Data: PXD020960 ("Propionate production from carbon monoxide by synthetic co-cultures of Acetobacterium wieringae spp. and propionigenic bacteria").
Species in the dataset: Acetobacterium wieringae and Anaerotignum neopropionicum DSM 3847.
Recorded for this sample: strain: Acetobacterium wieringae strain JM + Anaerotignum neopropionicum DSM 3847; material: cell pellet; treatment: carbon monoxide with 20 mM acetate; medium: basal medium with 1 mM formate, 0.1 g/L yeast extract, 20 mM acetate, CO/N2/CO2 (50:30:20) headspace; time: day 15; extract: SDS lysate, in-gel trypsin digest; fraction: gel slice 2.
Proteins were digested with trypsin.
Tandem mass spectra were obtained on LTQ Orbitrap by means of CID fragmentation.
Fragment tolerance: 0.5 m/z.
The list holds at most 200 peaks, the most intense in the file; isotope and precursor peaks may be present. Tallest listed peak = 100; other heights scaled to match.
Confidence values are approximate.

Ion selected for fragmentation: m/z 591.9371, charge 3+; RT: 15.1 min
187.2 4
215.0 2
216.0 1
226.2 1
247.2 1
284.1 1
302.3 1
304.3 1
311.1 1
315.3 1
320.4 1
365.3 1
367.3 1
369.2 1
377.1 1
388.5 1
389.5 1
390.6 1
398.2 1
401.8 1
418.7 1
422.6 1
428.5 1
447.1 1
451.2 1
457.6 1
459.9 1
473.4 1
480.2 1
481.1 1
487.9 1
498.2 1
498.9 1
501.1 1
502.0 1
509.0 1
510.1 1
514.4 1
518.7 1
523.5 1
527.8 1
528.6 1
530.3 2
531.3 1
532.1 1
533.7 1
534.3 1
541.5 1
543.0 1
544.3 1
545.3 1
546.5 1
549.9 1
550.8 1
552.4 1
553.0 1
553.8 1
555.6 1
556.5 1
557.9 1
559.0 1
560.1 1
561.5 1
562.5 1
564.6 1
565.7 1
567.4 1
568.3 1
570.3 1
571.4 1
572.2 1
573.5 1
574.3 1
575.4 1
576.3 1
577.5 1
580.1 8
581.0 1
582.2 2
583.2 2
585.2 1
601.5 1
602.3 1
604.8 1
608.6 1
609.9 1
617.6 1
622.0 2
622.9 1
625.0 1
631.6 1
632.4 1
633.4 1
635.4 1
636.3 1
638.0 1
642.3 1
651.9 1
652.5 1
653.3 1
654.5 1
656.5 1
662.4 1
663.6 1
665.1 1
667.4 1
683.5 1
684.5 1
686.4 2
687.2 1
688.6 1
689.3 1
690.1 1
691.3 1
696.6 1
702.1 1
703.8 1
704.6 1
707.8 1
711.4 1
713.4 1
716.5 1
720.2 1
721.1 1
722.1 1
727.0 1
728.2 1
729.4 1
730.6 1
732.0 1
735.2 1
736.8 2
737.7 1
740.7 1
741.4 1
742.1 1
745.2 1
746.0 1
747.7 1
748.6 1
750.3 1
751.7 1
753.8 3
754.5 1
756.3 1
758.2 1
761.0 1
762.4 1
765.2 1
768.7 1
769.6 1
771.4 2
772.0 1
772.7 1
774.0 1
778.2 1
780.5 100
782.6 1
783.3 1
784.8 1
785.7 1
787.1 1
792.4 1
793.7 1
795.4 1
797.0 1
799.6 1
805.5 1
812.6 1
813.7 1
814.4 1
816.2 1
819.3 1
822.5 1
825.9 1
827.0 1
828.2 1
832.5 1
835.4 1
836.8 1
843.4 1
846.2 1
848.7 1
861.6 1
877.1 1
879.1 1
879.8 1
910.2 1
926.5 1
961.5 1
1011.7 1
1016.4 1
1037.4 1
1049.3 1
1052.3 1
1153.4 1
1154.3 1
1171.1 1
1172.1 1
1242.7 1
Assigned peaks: 187.2 [a2], 215.0 [b2], 736.8 [y13^2+], 780.5 [y14^2+]
Best match: TISTEAC(+57.02)TDYNEGGKK (prob. 90%)
PTMs: carbamidomethylation on C7; Theoretical neutral mass: 1772.7887 Da; Error: +0.4 ppm; Explained intensity: 60%; Source protein: Pyruvate, phosphate dikinase (ppdK, A0A136WJ78); Taxon: Anaerotignum neopropionicum